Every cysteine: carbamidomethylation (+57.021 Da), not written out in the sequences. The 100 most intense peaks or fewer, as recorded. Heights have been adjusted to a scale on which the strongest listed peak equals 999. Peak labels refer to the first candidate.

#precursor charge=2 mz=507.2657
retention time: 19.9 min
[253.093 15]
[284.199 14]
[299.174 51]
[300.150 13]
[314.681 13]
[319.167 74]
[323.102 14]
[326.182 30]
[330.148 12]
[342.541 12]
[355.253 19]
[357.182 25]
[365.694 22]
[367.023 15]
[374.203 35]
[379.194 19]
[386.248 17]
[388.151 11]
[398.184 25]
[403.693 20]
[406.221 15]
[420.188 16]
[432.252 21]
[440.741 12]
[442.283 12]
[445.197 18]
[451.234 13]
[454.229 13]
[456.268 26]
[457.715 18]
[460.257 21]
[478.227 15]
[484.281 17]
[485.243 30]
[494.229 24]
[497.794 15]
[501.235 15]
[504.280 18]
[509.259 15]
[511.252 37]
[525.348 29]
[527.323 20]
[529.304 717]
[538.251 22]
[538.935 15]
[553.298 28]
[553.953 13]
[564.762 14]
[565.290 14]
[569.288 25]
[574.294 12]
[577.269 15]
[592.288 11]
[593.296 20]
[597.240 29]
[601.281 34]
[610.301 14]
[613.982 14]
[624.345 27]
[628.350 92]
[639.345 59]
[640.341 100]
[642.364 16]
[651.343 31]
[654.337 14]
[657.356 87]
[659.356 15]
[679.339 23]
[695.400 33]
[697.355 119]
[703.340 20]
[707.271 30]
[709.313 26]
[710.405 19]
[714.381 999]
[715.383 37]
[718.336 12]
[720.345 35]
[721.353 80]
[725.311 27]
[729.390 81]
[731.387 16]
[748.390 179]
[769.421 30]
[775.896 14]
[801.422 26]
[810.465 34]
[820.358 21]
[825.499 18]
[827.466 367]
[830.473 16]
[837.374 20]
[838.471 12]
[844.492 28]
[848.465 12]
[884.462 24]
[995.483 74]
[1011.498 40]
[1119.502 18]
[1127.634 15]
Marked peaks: y3 at 319.17 | y4 at 432.25 | y5 at 529.30 | y6 at 657.36 | y7 at 714.38 | y8 at 827.47 | b3 at 300.15 | b4 at 357.18 | b5 at 485.24 | y6-H2O at 639.35 | y6-NH3 at 640.34 | y7-NH3 at 697.36 | y9-H2O^2 at 440.74 | LGQ internal at 299.17 | y7 M+1 at 715.38
Leading candidate: DALGQPIDGK (prob. 99%)
Modifications: none
Calculated monoisotopic mass: 1012.5189 Da
Mass error: -2.0 ppm
Species: Phytophthora nicotianae

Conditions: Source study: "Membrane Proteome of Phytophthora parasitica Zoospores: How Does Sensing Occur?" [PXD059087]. Organism(s): Phytophthora nicotianae. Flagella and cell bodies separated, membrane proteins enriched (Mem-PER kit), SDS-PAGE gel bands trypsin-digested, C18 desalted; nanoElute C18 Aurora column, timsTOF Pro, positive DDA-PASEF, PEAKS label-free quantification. Conditions of this sample: material: zoospore flagella membrane fraction; time: zoospore stage; medium: V8 liquid medium, then 2% water agar for 7 days, zoospores released in water; extract: membrane-enriched (Mem-PER), SDS-PAGE gel band in-gel tryptic digest. The digesting enzyme was trypsin. Acquired on timsTOF Pro.